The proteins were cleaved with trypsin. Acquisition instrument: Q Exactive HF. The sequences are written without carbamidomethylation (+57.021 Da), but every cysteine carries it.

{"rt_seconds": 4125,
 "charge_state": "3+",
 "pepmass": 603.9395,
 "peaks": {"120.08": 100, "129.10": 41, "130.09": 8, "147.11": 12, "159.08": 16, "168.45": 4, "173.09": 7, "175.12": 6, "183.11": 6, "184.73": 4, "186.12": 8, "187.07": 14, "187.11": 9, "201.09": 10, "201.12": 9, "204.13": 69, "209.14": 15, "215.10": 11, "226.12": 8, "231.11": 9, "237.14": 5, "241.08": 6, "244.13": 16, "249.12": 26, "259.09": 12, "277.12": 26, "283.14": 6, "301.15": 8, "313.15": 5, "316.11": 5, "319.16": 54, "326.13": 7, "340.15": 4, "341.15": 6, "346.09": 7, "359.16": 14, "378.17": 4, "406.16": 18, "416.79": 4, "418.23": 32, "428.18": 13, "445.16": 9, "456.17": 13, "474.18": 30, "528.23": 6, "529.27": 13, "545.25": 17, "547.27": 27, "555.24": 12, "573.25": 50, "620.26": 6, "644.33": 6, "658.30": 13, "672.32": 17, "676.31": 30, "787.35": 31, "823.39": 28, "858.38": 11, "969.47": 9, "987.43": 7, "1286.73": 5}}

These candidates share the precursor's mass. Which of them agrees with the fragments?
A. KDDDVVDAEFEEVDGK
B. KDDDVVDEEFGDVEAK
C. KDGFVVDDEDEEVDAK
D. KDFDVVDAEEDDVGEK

The answer is A. Compare the matched b and y ions: 15 for A, 7 for B, 3 for C and 3 for D.

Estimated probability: 99%
Assigned peaks: 120.08 -> imm F, 204.13 -> y2, 319.16 -> y3, 573.25 -> b5, 129.10 -> y1-H2O, 418.23 -> y4, 787.35 -> b7, 474.18 -> b4, 676.31 -> y6, 823.39 -> y7, 547.27 -> y5, 249.12 -> int EF-CO, 277.12 -> int EF, 406.16 -> int EFE, 672.32 -> b6, 545.25 -> a5, 159.08 -> int DA-CO, 244.13 -> b2, 359.16 -> b3, 187.07 -> int DA, 529.27 -> y5-H2O, 658.30 -> y6-H2O, 456.17 -> b4-H2O, 259.09 -> int EE, 147.11 -> y1, 555.24 -> b5-H2O, 215.10 -> int DV, 858.38 -> b8, 201.09 -> int AE, 187.11 -> y2-NH3, 445.16 -> int DDDV, 301.15 -> y3-H2O, 226.12 -> b2-H2O, 186.12 -> y2-H2O, 130.09 -> y1-NH3, 346.09 -> int DDD, 987.43 -> b9, 173.09 -> int AE-CO, 341.15 -> b3-H2O, 241.08 -> int EE-H2O, 644.33 -> a6